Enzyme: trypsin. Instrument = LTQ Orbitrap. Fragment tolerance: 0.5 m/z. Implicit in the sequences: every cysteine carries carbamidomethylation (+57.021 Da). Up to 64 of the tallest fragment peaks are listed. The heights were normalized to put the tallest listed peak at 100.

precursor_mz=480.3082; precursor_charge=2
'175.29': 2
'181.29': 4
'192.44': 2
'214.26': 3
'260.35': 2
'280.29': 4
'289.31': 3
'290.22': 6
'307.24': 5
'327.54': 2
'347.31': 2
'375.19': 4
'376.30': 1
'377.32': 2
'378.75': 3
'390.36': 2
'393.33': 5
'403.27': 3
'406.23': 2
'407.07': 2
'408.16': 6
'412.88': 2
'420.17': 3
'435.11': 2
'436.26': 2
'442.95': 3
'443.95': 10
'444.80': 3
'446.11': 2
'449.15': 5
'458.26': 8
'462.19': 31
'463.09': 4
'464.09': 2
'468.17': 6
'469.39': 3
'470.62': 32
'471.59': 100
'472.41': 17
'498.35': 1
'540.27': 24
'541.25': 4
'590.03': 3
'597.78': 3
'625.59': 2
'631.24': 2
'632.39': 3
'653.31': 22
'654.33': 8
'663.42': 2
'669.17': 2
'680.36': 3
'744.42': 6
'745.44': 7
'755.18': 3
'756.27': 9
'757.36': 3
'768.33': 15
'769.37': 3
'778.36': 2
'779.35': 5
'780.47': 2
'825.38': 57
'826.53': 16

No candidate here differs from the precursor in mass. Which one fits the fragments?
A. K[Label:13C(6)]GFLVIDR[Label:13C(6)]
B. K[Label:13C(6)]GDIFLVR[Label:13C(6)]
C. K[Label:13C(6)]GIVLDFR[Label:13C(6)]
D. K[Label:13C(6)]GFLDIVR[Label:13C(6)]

B, namely K[Label:13C(6)]GDIFLVR[Label:13C(6)]. Ion types: b and y; matched: 7 for A, 15 for B, 9 for C and 10 for D.

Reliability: 0.99
Matched peaks:
375.19 → y(3)-H2O
376.30 → y(3)-H2O 13C
393.33 → y(3)
420.17 → b(4)
471.59 → prec-H2O++
540.27 → y(4)
541.25 → y(4) 13C
653.31 → y(5)
654.33 → y(5) 13C
680.36 → b(6)
768.33 → y(6)
769.37 → y(6) 13C
779.35 → b(7)
780.47 → b(7) 13C
825.38 → y(7)
826.53 → y(7) 13C